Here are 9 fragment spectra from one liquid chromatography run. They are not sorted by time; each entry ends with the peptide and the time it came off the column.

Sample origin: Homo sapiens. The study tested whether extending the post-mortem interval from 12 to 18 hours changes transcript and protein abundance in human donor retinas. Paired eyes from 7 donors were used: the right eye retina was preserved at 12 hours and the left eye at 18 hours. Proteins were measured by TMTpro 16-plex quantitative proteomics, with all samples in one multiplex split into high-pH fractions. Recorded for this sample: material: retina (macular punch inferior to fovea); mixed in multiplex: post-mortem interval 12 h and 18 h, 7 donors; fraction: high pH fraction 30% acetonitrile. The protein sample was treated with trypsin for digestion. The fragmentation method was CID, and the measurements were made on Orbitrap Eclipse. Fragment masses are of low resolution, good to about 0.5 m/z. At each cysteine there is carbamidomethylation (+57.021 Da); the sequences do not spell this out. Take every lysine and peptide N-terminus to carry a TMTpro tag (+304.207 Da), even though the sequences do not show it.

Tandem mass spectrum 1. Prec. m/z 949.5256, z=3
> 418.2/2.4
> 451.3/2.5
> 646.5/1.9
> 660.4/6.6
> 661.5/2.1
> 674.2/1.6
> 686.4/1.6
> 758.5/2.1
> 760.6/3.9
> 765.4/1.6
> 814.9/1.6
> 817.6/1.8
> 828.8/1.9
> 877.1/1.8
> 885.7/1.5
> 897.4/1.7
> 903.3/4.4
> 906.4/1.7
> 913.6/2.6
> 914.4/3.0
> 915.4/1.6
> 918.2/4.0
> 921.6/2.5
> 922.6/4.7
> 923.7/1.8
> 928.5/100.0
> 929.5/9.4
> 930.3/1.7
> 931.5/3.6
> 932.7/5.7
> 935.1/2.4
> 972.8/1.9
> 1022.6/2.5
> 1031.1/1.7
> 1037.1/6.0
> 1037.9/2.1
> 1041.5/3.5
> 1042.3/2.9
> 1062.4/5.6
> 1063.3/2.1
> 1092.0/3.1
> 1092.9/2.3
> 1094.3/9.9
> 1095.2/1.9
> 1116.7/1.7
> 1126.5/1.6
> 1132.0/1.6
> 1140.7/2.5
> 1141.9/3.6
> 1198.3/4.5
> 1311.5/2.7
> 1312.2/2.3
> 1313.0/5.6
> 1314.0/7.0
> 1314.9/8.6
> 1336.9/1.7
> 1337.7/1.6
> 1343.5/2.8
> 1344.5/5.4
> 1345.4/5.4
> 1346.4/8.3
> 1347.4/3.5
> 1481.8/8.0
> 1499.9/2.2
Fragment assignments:
* 660.4 = y6
* 661.5 = y6 13C
* 903.3 = y8
* 928.5 = y17^2+
* 1041.5 = y19^2+
* 1092.0 = y20^2+
* 1094.3 = b17^2+
Ranking: {"M(+15.99)IVTPQSNRPVMGIVQDTLTAVR": "99%"}
RT (min): 77.2

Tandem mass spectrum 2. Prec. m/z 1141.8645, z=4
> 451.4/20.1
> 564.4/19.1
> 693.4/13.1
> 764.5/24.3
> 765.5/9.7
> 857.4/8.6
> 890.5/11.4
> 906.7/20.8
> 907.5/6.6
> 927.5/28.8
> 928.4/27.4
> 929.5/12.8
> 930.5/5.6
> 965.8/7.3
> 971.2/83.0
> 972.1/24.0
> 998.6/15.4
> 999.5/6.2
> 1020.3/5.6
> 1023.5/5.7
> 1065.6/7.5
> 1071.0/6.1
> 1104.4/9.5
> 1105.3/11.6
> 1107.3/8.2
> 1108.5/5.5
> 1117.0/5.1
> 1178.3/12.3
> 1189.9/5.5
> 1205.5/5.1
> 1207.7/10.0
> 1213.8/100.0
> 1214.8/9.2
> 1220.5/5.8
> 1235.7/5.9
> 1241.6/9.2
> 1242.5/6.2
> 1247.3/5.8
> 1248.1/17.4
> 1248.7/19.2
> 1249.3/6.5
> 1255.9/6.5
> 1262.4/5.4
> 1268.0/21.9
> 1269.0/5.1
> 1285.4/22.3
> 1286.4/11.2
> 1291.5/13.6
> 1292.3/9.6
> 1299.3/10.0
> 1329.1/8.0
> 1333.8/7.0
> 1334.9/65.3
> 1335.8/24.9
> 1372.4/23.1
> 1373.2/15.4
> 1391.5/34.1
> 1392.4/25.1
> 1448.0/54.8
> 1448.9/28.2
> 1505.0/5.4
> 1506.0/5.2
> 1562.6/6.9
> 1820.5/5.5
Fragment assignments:
* 451.4 = y1
* 564.4 = y2
* 693.4 = y3
* 764.5 = y4
* 765.5 = y4 13C
* 906.7 = b12^2+
* 927.5 = y5
* 971.2 = b13^2+
* 998.6 = y6
* 999.5 = y6 13C
* 1104.4 = b16^2+
* 1178.3 = b17^2+
* 1205.5 = b9
* 1241.6 = y8
* 1242.5 = y8 13C
* 1285.4 = b19^2+
* 1334.9 = b20^2+
* 1391.5 = b21^2+
* 1448.0 = b22^2+
* 1505.0 = b23^2+
* 1562.6 = b24^2+
Ranking: {"LAAAQADMESSKEPGLFDVVIINDSLDQAYAELK": "99%"}
RT (min): 110.9

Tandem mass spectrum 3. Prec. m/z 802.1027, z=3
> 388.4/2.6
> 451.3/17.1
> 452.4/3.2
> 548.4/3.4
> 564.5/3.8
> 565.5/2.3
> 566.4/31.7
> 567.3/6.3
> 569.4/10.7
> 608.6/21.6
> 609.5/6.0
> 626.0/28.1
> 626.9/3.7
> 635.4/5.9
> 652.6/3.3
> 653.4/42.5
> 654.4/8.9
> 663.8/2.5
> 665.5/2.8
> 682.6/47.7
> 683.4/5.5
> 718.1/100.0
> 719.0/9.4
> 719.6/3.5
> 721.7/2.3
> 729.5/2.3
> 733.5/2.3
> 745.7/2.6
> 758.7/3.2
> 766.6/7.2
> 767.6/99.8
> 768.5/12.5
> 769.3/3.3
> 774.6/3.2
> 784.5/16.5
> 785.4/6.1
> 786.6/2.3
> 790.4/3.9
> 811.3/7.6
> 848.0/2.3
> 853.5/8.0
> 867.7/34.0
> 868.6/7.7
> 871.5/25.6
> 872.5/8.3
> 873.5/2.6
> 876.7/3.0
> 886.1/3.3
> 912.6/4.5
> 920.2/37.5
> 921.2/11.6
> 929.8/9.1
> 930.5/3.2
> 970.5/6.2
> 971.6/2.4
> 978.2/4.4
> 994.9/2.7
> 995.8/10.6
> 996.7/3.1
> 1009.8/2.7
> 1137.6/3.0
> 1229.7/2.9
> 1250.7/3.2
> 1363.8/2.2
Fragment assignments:
* 451.3 = y1
* 452.4 = y1 13C
* 548.4 = y2-H2O
* 566.4 = y2
* 567.3 = y2 13C
* 626.0 = b8^2+
* 635.4 = y3-H2O
* 653.4 = y3
* 654.4 = y3 13C
* 682.6 = b9^2+
* 718.1 = b10^2+
* 767.6 = b11^2+
* 784.5 = y4
* 785.4 = y4 13C
* 853.5 = y5-H2O
* 867.7 = b13-H2O^2+
* 871.5 = y5
* 872.5 = y5 13C
* 876.7 = b13^2+
* 920.2 = b14^2+
* 970.5 = y6
* 971.6 = y6 13C
* 1137.6 = b7
* 1250.7 = b8
* 1363.8 = b9
Ranking: {"DSITTWEILAVSMSDK": "99%"}
RT (min): 101.7

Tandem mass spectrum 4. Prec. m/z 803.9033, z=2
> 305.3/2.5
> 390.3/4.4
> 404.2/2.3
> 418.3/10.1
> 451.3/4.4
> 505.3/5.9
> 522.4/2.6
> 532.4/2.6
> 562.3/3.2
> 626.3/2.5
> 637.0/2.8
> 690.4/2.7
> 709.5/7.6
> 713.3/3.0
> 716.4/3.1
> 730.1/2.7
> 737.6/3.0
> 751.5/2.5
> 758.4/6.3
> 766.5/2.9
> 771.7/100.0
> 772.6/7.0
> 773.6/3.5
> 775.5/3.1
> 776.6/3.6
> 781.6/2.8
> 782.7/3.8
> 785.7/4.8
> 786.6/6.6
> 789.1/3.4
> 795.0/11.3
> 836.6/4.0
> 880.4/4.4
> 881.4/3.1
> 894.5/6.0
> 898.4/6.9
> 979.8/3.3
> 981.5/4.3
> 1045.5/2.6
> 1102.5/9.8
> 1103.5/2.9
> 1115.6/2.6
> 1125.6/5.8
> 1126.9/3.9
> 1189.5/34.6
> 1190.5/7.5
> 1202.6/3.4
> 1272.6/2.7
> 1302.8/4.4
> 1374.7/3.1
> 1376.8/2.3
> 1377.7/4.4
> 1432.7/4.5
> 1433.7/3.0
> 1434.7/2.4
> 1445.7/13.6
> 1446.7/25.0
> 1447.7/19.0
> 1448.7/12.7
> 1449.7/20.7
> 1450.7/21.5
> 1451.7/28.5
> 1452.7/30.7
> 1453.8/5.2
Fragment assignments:
* 390.3 = a1
* 418.3 = b1
* 505.3 = b2
* 562.3 = b3
* 626.3 = y5
* 709.5 = b4
* 713.3 = y6
* 766.5 = b5
* 795.0 = precursor-H2O^2+
* 880.4 = y8-H2O
* 894.5 = b6
* 898.4 = y8
* 981.5 = b7
* 1045.5 = y9
* 1102.5 = y10
* 1103.5 = y10 13C
* 1125.6 = b9
* 1189.5 = y11
* 1190.5 = y11 13C
* 1272.6 = b10
* 1432.7 = b11
* 1433.7 = b11 13C
Ranking: {"LSGFGQSGSFCR": "99%"}
RT (min): 54.2

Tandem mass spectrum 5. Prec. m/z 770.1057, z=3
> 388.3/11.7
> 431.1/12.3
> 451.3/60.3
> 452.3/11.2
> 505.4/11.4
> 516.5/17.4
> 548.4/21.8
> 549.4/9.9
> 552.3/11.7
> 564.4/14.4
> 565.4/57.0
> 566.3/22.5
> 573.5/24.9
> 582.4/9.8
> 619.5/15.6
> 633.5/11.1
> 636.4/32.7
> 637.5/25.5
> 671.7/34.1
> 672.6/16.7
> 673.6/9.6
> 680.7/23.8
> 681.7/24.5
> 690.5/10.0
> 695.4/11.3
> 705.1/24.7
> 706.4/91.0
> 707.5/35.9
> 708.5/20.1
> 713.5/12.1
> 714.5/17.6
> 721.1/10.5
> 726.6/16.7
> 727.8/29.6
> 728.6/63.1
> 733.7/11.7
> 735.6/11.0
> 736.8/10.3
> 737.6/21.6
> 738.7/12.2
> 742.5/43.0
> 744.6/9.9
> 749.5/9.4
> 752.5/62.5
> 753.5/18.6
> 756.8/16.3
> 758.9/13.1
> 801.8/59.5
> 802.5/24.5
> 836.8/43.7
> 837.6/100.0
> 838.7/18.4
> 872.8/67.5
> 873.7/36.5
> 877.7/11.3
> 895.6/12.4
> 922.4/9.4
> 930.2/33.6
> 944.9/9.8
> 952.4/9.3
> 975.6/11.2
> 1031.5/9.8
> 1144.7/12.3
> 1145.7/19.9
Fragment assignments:
* 451.3 = y1
* 452.3 = y1 13C
* 548.4 = y2-NH3
* 549.4 = y2-NH3 13C
* 565.4 = y2
* 566.3 = y2 13C
* 636.4 = y3
* 671.7 = b9-H2O^2+
* 690.5 = y4-NH3
* 707.5 = y4
* 708.5 = y4 13C
* 801.8 = b11^2+
* 836.8 = b12^2+ or y5
* 872.8 = b13^2+
* 1144.7 = b7
Ranking: {"EELQNLIQSLEAANK": "99%"}
RT (min): 97.9

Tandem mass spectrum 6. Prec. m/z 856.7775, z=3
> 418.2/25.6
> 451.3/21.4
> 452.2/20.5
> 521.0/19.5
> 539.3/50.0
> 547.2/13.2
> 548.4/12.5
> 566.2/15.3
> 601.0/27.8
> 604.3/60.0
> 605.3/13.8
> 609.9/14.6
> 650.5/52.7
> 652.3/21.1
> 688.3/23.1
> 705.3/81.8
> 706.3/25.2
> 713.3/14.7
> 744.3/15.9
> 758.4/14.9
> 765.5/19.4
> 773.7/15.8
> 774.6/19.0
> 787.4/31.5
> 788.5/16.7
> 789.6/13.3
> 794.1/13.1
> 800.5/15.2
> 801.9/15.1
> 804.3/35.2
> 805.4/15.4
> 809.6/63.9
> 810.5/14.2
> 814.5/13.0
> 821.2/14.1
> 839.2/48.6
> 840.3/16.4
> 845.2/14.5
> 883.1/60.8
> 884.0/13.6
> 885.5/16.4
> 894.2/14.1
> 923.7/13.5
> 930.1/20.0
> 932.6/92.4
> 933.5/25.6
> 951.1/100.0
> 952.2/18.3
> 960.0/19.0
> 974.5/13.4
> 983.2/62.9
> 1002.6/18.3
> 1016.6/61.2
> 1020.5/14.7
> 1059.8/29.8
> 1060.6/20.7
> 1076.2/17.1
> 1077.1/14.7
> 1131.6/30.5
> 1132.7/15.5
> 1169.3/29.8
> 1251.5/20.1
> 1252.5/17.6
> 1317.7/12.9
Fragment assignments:
* 418.2 = y3
* 547.2 = y4
* 604.3 = y5
* 605.3 = y5 13C
* 650.5 = b10-H2O^2+
* 688.3 = b4 or y6-NH3
* 705.3 = y6
* 706.3 = y6 13C
* 787.4 = b5
* 788.5 = b5 13C
* 800.5 = b13-H2O^2+
* 804.3 = y7
* 805.4 = y7 13C
* 809.6 = b13^2+
* 883.1 = b14^2+
* 932.6 = b15^2+
* 983.2 = b16^2+
* 1002.6 = b17-H2O^2+
* 1076.2 = b18^2+
* 1131.6 = b8
* 1132.7 = b8 13C
* 1169.3 = b19^2+
* 1251.5 = y11
* 1252.5 = y11 13C
* 1317.7 = b10
Ranking: {"GVQVVACLSVNDAFVTGEWGR": "99%"}
RT (min): 119.1

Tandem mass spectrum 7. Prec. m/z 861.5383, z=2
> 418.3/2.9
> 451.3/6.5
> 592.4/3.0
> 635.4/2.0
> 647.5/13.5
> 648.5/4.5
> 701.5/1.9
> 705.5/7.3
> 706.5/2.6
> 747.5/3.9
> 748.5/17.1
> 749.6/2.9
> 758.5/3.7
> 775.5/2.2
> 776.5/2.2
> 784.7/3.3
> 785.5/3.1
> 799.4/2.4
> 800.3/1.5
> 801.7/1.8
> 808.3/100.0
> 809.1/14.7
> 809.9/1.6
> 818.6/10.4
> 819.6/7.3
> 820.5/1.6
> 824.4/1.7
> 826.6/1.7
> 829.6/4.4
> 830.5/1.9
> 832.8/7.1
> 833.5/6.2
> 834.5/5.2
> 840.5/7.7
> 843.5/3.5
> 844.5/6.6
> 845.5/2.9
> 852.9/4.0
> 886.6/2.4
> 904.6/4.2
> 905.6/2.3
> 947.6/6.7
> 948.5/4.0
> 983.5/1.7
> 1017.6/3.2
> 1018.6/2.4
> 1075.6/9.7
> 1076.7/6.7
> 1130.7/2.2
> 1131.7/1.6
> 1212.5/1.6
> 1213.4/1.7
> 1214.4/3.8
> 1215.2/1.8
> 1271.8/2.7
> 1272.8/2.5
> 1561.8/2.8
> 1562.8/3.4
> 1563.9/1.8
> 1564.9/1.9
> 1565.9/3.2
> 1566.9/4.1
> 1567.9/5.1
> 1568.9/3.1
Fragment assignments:
* 592.4 = b3
* 647.5 = y3
* 648.5 = y3 13C
* 705.5 = b4
* 706.5 = b4 13C
* 758.5 = y4-NH3
* 775.5 = y4
* 818.6 = b5
* 886.6 = y5-H2O
* 904.6 = y5
* 905.6 = y5 13C
* 947.6 = b6
* 948.5 = b6 13C
* 1017.6 = y6
* 1018.6 = y6 13C
* 1075.6 = b7
* 1076.7 = b7 13C
* 1130.7 = y7
* 1131.7 = y7 13C
* 1271.8 = b9
* 1272.8 = b9 13C
Ranking: {"SSLLIEQPVK": "99%"}
RT (min): 60.9

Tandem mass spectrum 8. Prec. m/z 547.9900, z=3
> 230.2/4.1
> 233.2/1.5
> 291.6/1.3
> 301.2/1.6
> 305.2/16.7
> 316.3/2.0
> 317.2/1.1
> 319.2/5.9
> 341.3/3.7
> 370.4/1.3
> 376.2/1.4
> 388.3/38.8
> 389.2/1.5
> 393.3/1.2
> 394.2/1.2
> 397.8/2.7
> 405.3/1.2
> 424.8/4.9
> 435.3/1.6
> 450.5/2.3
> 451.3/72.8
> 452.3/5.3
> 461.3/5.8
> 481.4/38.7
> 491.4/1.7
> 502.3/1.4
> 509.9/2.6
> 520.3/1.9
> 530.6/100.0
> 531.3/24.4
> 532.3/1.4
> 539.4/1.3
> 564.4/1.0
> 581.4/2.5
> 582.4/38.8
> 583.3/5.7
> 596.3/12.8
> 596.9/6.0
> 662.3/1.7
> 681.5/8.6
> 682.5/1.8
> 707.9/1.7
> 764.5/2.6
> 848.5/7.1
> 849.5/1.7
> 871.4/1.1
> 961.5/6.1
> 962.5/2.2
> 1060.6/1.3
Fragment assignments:
* 341.3 = y3^2+
* 397.8 = y4^2+
* 424.8 = b4^2+
* 451.3 = y1
* 452.3 = y1 13C
* 481.4 = b5^2+
* 530.6 = b6^2+
* 582.4 = y2
* 583.3 = y2 13C
* 596.3 = b7^2+
* 681.5 = y3
* 682.5 = y3 13C
* 848.5 = b4
* 849.5 = b4 13C
* 961.5 = b5
* 962.5 = b5 13C
* 1060.6 = b6
Ranking: {"DELWLVMK": "99%"}
RT (min): 84.0

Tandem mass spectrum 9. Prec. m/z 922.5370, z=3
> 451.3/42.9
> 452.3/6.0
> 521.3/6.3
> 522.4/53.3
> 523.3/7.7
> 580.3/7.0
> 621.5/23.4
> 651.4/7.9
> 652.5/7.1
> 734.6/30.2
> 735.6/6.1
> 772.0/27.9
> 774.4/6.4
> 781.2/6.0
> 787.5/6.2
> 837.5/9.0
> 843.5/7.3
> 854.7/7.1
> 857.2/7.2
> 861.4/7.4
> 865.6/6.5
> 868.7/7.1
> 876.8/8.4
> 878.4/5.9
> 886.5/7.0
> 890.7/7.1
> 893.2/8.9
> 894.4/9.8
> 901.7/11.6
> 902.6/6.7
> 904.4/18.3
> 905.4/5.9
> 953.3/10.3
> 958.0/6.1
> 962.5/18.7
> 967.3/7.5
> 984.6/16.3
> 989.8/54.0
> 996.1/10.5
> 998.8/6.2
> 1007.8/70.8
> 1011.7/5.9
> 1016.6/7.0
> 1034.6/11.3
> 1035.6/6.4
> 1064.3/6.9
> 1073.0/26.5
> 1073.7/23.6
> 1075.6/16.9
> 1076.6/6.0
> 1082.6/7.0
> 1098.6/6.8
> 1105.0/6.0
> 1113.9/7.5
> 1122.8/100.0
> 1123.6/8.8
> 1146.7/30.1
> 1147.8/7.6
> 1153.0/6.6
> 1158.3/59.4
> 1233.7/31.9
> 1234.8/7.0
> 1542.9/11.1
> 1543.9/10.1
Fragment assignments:
* 451.3 = y1
* 452.3 = y1 13C
* 522.4 = y2
* 523.3 = y2 13C
* 621.5 = y3
* 734.6 = y4
* 735.6 = y4 13C
* 772.0 = b12^2+
* 837.5 = y14-NH3^2+ or y14-H2O^2+
* 857.2 = b14-H2O^2+
* 962.5 = b6
* 1064.3 = b18-H2O^2+
* 1073.0 = b18^2+
* 1075.6 = b7
* 1076.6 = b7 13C
* 1122.8 = b19^2+
* 1146.7 = b8
* 1147.8 = b8 13C
* 1158.3 = b20^2+
* 1233.7 = b9
* 1234.8 = b9 13C
* 1542.9 = b12
* 1543.9 = b12 13C
Ranking: {"NSQTNIIASPLVSTDSVLVAK": "99%"}
RT (min): 80.0